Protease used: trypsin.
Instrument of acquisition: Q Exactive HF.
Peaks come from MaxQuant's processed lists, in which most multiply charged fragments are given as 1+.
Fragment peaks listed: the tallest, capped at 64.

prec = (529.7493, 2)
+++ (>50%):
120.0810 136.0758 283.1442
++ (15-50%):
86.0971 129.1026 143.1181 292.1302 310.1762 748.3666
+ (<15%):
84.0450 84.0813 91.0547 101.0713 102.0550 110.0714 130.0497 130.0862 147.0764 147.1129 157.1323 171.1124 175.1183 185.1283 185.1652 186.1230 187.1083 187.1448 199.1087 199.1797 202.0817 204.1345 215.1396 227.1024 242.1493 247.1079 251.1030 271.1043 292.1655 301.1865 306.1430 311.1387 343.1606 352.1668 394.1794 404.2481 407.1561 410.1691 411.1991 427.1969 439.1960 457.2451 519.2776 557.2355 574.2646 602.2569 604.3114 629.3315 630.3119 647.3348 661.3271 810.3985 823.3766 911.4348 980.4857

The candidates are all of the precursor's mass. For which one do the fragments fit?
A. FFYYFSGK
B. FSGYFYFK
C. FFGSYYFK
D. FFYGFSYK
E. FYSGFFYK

Answer: E (FYSGFFYK). Counting the matched b and y ions gives 3 for A, 6 for B, 6 for C, 3 for D and 8 for E.

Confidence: 0.90
Matched peaks: 120.0810: imm F, 136.0758: imm Y, 283.1442: a2, 748.3666: y6, 292.1302: internal SGF, 129.1026: y1-H2O, 310.1762: y2, 251.1030: internal YS, 147.1129: y1, 911.4348: y7, 457.2451: y3, 84.0813: imm K-NH3, 439.1960: internal SGFF, 130.0862: y1-NH3, 311.1387: b2, 292.1655: y2-H2O, 574.2646: a5, 602.2569: b5, 604.3114: y4, 352.1668: internal GFF